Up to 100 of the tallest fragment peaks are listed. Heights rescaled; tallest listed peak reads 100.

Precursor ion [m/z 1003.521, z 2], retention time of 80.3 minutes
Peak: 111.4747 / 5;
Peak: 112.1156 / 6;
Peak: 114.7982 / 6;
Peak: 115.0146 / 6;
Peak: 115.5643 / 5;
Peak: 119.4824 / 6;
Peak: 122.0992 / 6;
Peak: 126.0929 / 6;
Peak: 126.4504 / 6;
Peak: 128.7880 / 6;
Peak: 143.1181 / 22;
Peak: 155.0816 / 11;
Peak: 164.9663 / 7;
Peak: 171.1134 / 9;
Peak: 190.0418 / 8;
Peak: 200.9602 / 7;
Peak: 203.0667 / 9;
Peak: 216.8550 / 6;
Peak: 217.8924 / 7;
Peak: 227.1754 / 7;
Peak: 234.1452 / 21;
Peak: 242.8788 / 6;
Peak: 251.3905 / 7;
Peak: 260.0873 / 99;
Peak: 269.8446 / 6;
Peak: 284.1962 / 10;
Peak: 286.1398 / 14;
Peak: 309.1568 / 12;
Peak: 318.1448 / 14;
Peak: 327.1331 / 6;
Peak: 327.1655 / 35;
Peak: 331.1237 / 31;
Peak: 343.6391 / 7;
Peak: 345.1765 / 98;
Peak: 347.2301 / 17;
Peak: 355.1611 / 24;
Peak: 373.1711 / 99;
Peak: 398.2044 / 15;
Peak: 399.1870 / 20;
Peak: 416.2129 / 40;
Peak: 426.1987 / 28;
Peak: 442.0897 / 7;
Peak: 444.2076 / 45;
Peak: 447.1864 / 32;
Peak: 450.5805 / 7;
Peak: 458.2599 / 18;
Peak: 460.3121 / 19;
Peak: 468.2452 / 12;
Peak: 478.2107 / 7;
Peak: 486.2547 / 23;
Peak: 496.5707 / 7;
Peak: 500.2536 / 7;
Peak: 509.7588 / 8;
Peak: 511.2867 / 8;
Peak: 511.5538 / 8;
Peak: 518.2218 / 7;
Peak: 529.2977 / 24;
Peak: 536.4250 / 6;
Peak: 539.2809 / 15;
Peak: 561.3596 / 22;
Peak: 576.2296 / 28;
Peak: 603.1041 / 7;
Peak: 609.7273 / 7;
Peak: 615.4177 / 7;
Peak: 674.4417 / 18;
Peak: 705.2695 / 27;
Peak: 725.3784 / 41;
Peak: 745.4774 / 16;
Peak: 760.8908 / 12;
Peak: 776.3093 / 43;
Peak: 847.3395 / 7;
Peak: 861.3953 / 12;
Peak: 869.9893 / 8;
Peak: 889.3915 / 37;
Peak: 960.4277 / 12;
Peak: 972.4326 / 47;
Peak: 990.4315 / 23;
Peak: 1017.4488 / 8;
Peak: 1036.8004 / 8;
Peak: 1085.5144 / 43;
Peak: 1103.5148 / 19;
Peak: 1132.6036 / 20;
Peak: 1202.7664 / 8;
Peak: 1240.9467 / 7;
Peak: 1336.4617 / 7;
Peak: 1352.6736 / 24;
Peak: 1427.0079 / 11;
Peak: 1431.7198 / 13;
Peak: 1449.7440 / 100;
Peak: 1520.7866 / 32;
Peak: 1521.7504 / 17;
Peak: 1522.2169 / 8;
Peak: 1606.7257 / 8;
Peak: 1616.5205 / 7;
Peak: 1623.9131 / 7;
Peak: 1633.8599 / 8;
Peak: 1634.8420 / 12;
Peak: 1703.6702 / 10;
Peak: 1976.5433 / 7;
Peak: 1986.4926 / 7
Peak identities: 234.15 -> y2 +SK, 347.23 -> y3 +L, 460.31 -> y4 +I, 561.36 -> y5 +T, 674.44 -> y6 +L, 745.48 -> y7 +A, 1132.60 -> y10 +EEE, 1352.67 -> y12 +GY, 1449.74 -> y13 +P, 725.38 -> y13++, 1520.79 -> y14 +A, 760.89 -> y14++, 1633.86 -> y15 +I, 203.07 -> b2 +SD, 260.09 -> b3 +G, 373.17 -> b4 +I, 486.25 -> b5 +I, 1431.72 -> y13-H2O, 355.16 -> b4-H2O, 468.25 -> b5-H2O, 539.28 -> b6-H2O, 345.18 -> a4, 458.26 -> a5, 284.20 -> int. GII, 286.14 -> int. DGI, 318.14 -> int. PGY, 447.19 -> int. PGYE, 576.23 -> int. PGYEE, 705.27 -> int. PGYEEE
Possible peptides:
#1 SDGIIAPGYEEEALTILSK	confident
Mods: none | Chemical formula: C89H144N20O32 | Calculated mass: 2005.0256 Da | Explained intensity: 49% | Cleavages seen: 13 of 18 | Protein: Bifunctional purine biosynthesis protein ATIC (ATIC, P31939) | Protein positions: 338-356 | Taxon: Homo sapiens | Order not fixed by the main ion series: S1-D2, G8-Y9, S18-K19

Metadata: Organism of origin: Homo sapiens. Sample details: clinical group: histologically normal; time: adult; material: B cells; extract: basic reversed-phase peptide fractionation; method: basic reversed-phase fractionation, LTQ Orbitrap Elite; fraction: 09. Fragmentation type: HCD.